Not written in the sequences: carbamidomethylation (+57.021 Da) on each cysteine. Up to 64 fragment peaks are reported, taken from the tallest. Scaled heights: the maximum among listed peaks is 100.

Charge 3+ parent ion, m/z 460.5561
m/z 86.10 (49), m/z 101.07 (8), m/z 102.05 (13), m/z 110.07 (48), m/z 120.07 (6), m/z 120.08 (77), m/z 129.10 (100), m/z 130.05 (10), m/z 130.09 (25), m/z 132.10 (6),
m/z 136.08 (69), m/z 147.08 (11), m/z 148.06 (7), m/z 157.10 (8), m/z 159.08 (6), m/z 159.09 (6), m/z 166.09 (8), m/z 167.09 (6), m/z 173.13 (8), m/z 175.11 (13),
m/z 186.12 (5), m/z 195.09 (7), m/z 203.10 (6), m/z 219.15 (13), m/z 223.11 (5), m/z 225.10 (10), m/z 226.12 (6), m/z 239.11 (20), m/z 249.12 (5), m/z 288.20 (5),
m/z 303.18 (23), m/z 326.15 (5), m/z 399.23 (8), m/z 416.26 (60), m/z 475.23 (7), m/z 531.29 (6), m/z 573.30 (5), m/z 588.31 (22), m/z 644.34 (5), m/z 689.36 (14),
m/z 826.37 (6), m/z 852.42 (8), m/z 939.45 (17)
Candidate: TTTHSYTGDQRL
Chance of being right: 0.99
Modified residues: none; Molecular formula: C57H90N18O22; Calculated monoisotopic mass: 1378.6477 Da; Error: -0.9 ppm; Matched intensity: 50%; Cleavages seen: 9 of 11; Neutral mass: 1378.646 Da; Order not fixed by the main ion series: T3-H4
Interpreted peaks: 136.08 Imm-Y, 416.26 y3, 86.10 Imm-L/I, 110.07 Imm-H, 588.31 y5, 239.11 TH internal, 939.45 y8, 689.36 y6, 175.11 a2, 225.10 HS internal, 101.07 Imm-Q, 399.23 y3-NH3, 852.42 y7, 531.29 y4, 159.08 TG internal, 203.10 b2, 132.10 y1, 326.15 THS internal, 288.20 y2

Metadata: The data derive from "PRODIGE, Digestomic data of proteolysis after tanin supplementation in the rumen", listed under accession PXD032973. The sample comes from Medicago x varia. Which protease was used? None; the peptides were measured undigested.